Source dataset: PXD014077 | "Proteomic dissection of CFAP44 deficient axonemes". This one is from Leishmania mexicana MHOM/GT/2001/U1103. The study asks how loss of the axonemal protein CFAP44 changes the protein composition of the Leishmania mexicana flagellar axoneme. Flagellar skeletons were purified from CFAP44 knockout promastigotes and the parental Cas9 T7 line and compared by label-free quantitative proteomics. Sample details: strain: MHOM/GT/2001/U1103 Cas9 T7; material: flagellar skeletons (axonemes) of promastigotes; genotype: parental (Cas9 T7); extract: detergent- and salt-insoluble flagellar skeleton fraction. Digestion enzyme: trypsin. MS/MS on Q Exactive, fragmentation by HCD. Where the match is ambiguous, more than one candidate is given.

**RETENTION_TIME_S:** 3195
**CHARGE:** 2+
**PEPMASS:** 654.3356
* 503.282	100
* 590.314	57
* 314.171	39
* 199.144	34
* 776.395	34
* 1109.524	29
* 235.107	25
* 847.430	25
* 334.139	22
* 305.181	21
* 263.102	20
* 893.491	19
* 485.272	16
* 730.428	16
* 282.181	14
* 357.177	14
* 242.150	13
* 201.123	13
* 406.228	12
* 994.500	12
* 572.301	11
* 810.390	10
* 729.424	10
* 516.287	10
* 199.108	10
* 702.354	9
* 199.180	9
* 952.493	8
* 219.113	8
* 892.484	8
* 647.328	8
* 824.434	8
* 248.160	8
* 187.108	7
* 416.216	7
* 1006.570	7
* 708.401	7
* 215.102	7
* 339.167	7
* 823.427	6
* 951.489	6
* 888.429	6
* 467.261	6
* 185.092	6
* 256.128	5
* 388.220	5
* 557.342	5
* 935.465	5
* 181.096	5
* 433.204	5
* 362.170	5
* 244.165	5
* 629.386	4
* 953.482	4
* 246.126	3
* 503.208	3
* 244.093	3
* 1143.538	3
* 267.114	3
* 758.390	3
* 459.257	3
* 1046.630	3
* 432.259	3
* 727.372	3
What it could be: {"VVDFAWSPTGTK": 0.99}
PTMs: none
Chemical formula: C61H90N14O18
Monoisotopic mass: 1306.6558 Da
Share of listed intensity explained: 68%
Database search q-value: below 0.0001
From protein: Uncharacterized protein (LMXM_08_1190, E9AMI9)
Location: 112-123
Interpreted peaks: internal PT-18 = 181.10 | internal SP = 185.09 | internal VD-28 = 187.11 | internal PT = 199.11 | b2 = 199.14 | internal VD = 215.10 | internal FA = 219.11 | internal DF-28 = 235.11 | y2 = 248.16 | internal PTG = 256.13 | internal DF = 263.10 | y3 = 305.18 | b3 = 314.17 | internal DFA = 334.14 | internal PTGT = 357.18 | internal VDF = 362.17 | y4-18 = 388.22 | y4 = 406.23 | internal VDFA = 433.20 | y5-18 = 485.27 | y5 = 503.28 | y6-18 = 572.30 | y6 = 590.31 | y7 = 776.40 | y8 = 847.43 | y9 = 994.50 | y10 = 1109.52 | b11-18 = 1143.54